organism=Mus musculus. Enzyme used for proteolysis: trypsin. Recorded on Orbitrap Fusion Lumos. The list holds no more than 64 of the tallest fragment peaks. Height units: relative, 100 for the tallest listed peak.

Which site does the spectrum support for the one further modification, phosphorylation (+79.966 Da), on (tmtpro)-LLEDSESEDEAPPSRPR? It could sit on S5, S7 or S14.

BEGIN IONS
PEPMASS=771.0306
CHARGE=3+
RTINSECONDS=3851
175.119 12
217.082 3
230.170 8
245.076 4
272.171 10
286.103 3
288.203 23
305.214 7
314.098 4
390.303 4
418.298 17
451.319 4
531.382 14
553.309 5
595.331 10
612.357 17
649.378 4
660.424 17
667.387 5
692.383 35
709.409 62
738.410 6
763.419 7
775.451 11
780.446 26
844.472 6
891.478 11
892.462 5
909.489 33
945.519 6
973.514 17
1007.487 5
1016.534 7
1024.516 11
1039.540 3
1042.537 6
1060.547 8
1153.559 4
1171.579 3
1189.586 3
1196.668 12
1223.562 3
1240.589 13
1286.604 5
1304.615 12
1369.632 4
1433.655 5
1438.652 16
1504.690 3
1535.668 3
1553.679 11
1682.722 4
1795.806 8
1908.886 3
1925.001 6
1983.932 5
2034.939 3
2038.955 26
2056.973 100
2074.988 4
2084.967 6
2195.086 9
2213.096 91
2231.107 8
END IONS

Judged by y11 at 1240.589 and y12 at 1369.632, the fit is to S5 and not to S7. S5 accounts for y6 at 709.409, y7 at 780.446 and y8 at 909.489, which S14 cannot do. S5 carries the modification: (tmtpro)-LLEDS(ph)ESEDEAPPSRPR.

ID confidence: 99%
Fragment ions: 709.409 is y6, 692.383 is y6-NH3, 909.489 is y8, 780.446 is y7, 612.357 is y5, 418.298 is b1, 973.514 is b6-H3PO4, 660.424 is b3, 1438.652 is y13-H3PO4, 531.382 is b2, 1240.589 is y11, 175.119 is y1, 1304.615 is b9-H3PO4, 891.478 is y8-H2O, 1553.679 is y14-H3PO4, 775.451 is b4, 1024.516 is y9, 272.171 is y2, 595.331 is y5-NH3, 1795.806 is y16-H3PO4, 1060.547 is b7-H3PO4, 763.419 is y7-NH3, 305.214 is tag ion, 844.472 is b5-H3PO4, 1433.655 is b10-H3PO4, 1007.487 is y9-NH3, 892.462 is y8-NH3, 1369.632 is y12, 245.076 is internal ED, 1682.722 is y15-H3PO4, 390.303 is a1, 1153.559 is y10, 217.082 is internal ES, 1189.586 is b8-H3PO4, 1504.690 is b11-H3PO4, 1223.562 is y11-NH3